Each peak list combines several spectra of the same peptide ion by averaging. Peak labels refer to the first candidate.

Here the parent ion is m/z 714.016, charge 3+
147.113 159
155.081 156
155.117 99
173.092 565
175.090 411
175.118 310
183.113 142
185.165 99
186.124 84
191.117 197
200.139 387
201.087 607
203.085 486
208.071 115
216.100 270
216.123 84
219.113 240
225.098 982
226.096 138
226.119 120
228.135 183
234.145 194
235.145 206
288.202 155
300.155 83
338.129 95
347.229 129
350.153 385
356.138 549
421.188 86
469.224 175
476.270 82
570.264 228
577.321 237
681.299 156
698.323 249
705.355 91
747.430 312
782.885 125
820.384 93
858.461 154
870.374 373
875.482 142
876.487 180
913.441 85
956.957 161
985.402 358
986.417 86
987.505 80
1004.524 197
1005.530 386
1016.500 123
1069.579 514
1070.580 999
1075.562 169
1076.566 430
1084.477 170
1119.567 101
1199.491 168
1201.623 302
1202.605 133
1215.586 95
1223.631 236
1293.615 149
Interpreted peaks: y1 +K at 147.11; y11 at 1293.62; y14^2 +ASL at 782.89; y16^2 +NF at 913.44; y17^2 +S at 956.96; b2 +NL at 228.14; a2 at 200.14
Peptide: NLSNFASLGSQ(deam)C(cam)TVDRELK, probability 90%
Modified residues: deamidation on Q11 and carbamidomethylation on C12; Chemical formula: C89H146N26O33S; Calculated mass: 2139.0266 Da; Cleavages seen: 5 of 18; Order not fixed by the main ion series: N1-L2, N4-F5, A6-L8, G9-L18

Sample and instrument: The sample is from Escherichia coli. The peptide ions were fragmented by HCD.